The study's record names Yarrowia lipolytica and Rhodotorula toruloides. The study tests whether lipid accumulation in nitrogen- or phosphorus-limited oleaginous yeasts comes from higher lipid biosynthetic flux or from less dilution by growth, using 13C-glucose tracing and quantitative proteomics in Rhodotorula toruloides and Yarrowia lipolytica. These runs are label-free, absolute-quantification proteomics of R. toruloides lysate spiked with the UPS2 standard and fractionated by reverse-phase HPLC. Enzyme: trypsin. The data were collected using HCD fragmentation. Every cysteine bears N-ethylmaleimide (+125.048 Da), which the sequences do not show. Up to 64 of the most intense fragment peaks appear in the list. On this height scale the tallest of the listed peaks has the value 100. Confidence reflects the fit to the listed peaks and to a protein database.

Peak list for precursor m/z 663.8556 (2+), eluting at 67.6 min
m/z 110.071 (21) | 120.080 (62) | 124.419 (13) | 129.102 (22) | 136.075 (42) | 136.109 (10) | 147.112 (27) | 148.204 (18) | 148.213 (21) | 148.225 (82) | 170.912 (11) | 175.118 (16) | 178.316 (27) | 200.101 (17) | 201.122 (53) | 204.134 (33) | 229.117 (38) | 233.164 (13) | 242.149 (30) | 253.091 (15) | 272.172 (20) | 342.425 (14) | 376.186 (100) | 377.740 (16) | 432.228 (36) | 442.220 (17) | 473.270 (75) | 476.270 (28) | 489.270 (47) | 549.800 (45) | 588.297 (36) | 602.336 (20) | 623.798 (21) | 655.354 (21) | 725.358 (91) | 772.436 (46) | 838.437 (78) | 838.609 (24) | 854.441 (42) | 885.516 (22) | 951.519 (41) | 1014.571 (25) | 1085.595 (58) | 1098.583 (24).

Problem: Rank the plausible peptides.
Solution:
- DLFLLHDPTAGK 99%

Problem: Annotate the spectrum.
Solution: 147.112 -> y1+, 204.134 -> y2+, 473.270 -> y5+, 588.297 -> y6+, 725.358 -> y7+, 838.437 -> y8+, 951.519 -> y9+, 476.270 -> y9++, 1098.583 -> y10+, 549.800 -> y10++, 229.117 -> b2+, 376.186 -> b3+, 489.270 -> b4+, 854.441 -> b7+, 129.102 -> y1-H2O+, 201.122 -> a2+, 253.091 -> int. HD, 110.071 -> immonium H, 120.080 -> immonium F

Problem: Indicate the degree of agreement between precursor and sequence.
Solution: Referenced to the computed m/z of 663.8563, the error is -1.0 ppm.

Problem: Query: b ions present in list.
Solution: b2, b3, b4 and b7.

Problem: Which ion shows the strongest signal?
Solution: It is b3+ at m/z 376.186: the first 3 residues (DLF), charge 1+.